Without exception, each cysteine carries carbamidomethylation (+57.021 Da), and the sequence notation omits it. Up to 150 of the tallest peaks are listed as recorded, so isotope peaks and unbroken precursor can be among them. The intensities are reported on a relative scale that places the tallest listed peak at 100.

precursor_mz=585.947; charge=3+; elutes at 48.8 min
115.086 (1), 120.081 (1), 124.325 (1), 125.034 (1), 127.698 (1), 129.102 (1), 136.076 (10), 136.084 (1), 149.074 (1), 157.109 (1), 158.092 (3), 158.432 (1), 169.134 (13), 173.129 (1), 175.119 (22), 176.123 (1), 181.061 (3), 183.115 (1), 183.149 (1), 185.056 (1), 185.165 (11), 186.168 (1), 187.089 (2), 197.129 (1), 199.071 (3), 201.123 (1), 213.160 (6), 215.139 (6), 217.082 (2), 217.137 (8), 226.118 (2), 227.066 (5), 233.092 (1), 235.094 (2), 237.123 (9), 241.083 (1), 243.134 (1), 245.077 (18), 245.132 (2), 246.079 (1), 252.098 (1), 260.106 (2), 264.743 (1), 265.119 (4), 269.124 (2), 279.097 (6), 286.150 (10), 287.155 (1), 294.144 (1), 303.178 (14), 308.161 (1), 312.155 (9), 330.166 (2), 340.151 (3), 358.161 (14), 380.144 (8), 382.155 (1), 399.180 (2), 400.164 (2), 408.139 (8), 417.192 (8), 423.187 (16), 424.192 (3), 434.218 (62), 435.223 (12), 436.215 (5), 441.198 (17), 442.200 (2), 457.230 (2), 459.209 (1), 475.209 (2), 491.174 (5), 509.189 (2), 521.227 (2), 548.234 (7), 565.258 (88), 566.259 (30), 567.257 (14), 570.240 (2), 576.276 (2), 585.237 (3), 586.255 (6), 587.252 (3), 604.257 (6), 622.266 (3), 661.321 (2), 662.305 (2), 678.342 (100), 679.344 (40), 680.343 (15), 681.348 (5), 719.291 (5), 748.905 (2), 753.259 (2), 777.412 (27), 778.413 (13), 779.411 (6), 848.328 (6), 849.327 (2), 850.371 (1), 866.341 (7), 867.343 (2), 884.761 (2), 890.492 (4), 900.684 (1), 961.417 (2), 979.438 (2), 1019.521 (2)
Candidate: EDITYDELVLMMQR
Match confidence: very strong
Close rivals: -
Mods: none | Formula: C75H122N18O26S2 | Backbone bonds with an ion: 11 of 13 | Protein match: Protein TFG (TFG, Q92734) | Taxon: Homo sapiens | Neutral mass: 1754.819 Da | Order not fixed by the main ion series: E1-D2, D6-E7
Fragment assignments: [(678.342, "y5"), (565.258, "y4"), (434.218, "y3"), (679.344, "y5 isotope"), (566.259, "y4 isotope"), (777.412, "y6"), (175.119, "y1"), (245.077, "b2"), (441.198, "b4-H2O"), (680.343, "y5 2nd isotope"), (567.257, "y4 2nd isotope"), (358.161, "b3"), (303.178, "y2"), (778.413, "y6 isotope"), (435.223, "y3 isotope"), (185.165, "int(LV-CO)"), (286.150, "y2-NH3"), (136.076, "imm(Y)"), (237.123, "int(TY-CO)"), (408.139, "int(YDE)"), (217.137, "int(LM-CO)"), (380.144, "int(TYD)"), (417.192, "y3-NH3"), (866.341, "b7"), (548.234, "y4-NH3"), (279.097, "int(YD)"), (848.328, "b7-H2O"), (215.139, "int(IT)"), (779.411, "y6 2nd isotope"), (213.160, "int(LV)"), (604.257, "b5-H2O"), (227.066, "b2-H2O"), (681.348, "y5 3rd isotope"), (719.291, "b6-H2O"), (890.492, "y7"), (265.119, "int(TY)"), (622.266, "b5"), (158.092, "y1-NH3"), (340.151, "b3-H2O"), (849.327, "b7-H2O isotope"), (245.132, "int(LM)"), (867.343, "b7 isotope"), (217.082, "a2"), (260.106, "int(MQ)"), (961.417, "b8-H2O"), (521.227, "int(YDEL)"), (442.200, "b4-H2O isotope"), (661.321, "y5-NH3"), (509.189, "int(TYDE)"), (330.166, "a3"), (457.230, "int(DELV)"), (246.079, "b2 isotope"), (157.109, "y1-H2O"), (243.134, "int(EL)"), (186.168, "int(LV-CO) isotope"), (287.155, "y2-NH3 isotope"), (459.209, "b4"), (176.123, "y1 isotope"), (197.129, "int(IT-H2O)")]

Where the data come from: Organism: Homo sapiens. The experiment used HCD for fragmentation.